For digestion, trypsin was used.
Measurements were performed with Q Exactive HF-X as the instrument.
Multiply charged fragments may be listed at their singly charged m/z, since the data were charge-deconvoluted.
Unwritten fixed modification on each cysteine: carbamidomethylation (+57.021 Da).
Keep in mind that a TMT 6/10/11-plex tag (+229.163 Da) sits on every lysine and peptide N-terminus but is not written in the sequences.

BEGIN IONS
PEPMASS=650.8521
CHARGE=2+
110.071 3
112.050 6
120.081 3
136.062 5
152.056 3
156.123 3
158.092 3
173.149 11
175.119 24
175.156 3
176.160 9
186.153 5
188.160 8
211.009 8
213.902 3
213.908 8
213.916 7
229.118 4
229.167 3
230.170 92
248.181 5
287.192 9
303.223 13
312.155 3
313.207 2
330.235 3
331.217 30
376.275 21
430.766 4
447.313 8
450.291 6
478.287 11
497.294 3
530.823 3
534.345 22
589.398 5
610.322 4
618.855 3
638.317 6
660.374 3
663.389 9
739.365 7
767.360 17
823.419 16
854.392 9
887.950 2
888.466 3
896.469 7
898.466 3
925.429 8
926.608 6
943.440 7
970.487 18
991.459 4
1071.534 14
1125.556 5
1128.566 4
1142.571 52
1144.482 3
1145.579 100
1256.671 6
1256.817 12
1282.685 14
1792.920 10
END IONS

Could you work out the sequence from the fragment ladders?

The precursor m/z of 650.8521 at charge 2+ translates to a neutral mass of 1299.690 Da.

y ladder (C-terminus first), start = water + proton (19.018):
y1 376.275: +357.257 = K(+229.16)
y2 447.313: +71.038 = A
y3 534.345: +87.032 = S
y4 663.389: +129.044 = E
y5 823.419: +160.030 = C(+57.02)
y6 970.487: +147.068 = F
Between the last y ion and the whole peptide (MH+): 330.21 = T with the terminal +229.16

b series from the N-terminal end, starting value H+ (1.007):
b1 331.217: +330.210 = T with the terminal +229.16
b2 478.287: +147.070 = F
b3 638.317: +160.030 = C(+57.02)
b4 767.360: +129.043 = E
b5 854.392: +87.032 = S
b6 925.429: +71.037 = A
MH+ - H2O - last b ion: 357.26 = K(+229.16)

The matched peptide is TFCESAK, calculated mass 1299.690 Da.

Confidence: 99%
Labelled peaks:
376.275,y1
447.313,y2
534.345,y3
663.389,y4
823.419,y5
970.487,y6
331.217,b1
478.287,b2
638.317,b3
767.360,b4
854.392,b5
925.429,b6
303.223,a1
450.291,a2
610.322,a3
739.365,a4
120.081,immonium F
230.170,intact tag